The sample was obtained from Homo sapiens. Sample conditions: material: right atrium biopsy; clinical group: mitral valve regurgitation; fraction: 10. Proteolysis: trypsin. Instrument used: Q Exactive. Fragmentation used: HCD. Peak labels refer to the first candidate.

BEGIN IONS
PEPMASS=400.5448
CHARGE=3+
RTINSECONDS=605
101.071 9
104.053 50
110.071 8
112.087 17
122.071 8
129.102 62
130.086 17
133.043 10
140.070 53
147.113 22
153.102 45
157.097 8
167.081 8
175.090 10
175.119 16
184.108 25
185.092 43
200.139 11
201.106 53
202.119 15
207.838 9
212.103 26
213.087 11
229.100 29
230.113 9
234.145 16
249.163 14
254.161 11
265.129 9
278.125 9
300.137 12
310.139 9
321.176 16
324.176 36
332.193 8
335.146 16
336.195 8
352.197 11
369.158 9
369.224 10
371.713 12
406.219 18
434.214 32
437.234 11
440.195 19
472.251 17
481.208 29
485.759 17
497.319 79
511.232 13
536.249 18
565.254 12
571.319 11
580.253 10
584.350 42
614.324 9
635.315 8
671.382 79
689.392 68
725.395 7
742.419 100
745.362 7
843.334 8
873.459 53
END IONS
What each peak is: 147.113 is y1 | 497.319 is y4 | 249.163 is y4(2+) | 584.350 is y5 | 671.382 is y6 | 336.195 is y6(2+) | 742.419 is y7 | 371.713 is y7(2+) | 873.459 is y8 | 437.234 is y8(2+) | 485.759 is y9(2+) | 324.176 is y9(3+) | 230.113 is b2 | 129.102 is y1-H2O | 130.086 is y1-NH3 | 725.395 is y7-NH3 | 212.103 is b2-H2O | 213.087 is b2-NH3 | 310.139 is b3-NH3 | 440.195 is b4-H2O | 511.232 is b5-H2O | 101.071 is a1 | 202.119 is a2 | 157.097 is internal SP-CO | 167.081 is internal SP-H2O | 185.092 is internal SP | 201.106 is internal PM-CO | 229.100 is internal PM | 254.161 is internal PR | 300.137 is internal PMA | 104.053 is imm(M) | 112.087 is imm(R-NH3)
Interpretation: QTPMASSPRPK (confidence 99%)
Modifications: none; Formula: C50H86N16O16S; Precursor mass error: -0.2 ppm; Bonds covered: 7 of 10; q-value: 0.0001; Protein: Heterochromatin protein 1-binding protein 3 (HP1BP3, Q5SSJ5); Position in protein: 150-160; Observed mass: 1198.613 Da